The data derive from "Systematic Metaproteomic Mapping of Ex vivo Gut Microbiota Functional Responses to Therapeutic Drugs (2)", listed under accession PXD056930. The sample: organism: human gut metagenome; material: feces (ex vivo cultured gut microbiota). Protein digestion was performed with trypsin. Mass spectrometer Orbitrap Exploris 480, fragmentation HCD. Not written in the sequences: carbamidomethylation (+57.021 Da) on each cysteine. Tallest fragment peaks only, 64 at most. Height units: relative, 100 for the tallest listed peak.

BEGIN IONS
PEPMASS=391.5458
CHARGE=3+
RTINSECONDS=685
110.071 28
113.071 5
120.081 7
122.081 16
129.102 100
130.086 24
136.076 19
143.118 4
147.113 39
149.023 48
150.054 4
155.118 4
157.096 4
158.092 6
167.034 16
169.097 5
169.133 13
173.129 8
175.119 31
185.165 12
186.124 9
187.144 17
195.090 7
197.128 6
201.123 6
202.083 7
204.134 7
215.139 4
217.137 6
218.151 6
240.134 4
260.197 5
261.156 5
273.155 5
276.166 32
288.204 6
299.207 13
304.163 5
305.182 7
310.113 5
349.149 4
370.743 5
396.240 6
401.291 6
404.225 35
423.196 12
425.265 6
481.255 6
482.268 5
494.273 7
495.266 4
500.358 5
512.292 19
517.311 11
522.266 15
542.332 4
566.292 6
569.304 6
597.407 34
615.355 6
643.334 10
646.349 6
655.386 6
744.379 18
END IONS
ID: KSGGVTMSHLR
Est. probability: 99%
PTMs: none; Monoisotopic mass: 1171.6132 Da; Share of listed intensity explained: 17%; Cleavages seen: 7 of 10; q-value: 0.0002; Order taken from the database: K1-G3, G4-V5
Assigned peaks: [(175.119, "y1"), (288.204, "y2"), (425.265, "y3"), (512.292, "y4"), (643.334, "y5"), (744.379, "y6"), (273.155, "b3"), (158.092, "y1-17"), (495.266, "y4-17"), (110.071, "imm(H)")]